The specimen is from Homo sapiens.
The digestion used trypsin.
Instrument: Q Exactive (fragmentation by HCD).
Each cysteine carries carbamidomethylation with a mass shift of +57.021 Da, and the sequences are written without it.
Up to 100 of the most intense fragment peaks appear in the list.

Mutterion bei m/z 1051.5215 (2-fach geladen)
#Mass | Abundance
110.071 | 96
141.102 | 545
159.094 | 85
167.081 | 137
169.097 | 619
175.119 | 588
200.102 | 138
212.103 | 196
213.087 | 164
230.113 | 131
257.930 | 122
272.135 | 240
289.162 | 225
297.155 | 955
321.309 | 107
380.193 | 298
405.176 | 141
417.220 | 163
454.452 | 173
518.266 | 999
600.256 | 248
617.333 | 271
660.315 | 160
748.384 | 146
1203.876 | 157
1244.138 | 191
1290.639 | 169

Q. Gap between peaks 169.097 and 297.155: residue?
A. Subtraction gives 128.058, which matches the residue mass of glutamine (Q) (128.059).

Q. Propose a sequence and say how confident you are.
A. PAQTSDTLALNNQMVTQNR
Chance of being right: 99%

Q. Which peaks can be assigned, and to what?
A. 141.102 a2 | 169.097 b2 | 175.119 y1 | 200.102 AQ internal | 212.103 QT-H2O internal | 230.113 QT internal | 272.135 y2-NH3 | 289.162 y2 | 297.155 b3 | 380.193 b4-H2O | 417.220 y3 | 518.266 y4 | 600.256 b6 | 617.333 y5 | 748.384 y6

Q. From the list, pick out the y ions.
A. y1, y2, y3, y4, y5 and y6.

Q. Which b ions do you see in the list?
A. b2, b3 and b6.

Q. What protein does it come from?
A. DNA repair protein RAD52 homolog (RAD52, P43351), residues 351 to 369.

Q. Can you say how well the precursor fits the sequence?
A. theoretical_mz=1051.5184; error=+3.0 ppm.